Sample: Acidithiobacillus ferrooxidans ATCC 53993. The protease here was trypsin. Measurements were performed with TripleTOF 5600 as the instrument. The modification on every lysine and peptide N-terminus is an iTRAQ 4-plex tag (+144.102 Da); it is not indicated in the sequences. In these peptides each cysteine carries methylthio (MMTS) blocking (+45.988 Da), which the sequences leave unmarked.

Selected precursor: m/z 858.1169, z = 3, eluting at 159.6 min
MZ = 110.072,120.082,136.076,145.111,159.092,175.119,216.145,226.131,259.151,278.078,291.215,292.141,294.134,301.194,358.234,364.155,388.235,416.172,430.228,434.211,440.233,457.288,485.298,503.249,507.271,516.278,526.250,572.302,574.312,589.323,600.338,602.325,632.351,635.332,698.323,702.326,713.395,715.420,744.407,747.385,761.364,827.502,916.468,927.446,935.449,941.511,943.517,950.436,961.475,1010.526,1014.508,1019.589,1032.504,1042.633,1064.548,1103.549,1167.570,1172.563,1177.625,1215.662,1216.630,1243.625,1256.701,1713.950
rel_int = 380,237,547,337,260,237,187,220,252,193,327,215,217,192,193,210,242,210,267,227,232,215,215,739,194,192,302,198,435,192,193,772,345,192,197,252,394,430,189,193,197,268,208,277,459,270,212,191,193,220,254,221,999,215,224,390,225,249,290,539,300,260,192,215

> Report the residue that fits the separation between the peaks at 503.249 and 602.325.
Gap of 99.076 observed, consistent with residue mass 99.068 for valine (V).

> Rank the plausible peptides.
ATGEVLLDGENILAPGMDVNMLR (firm, 99%)

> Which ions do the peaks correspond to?
y1: 175.119
y5: 632.351
y6: 747.385
y8: 935.449
y9: 1032.504
y10: 1103.549
y11: 1216.630
b1: 216.145
b4: 503.249
b5: 602.325
b6: 715.420
b8: 943.517
b11: 1243.625
whole tag: 145.111

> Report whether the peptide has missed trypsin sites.
None were missed.

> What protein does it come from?
Phosphate ABC transporter ATP-binding protein PstB (DN052_01200, A0A2W1K4I9), residues 66 to 88.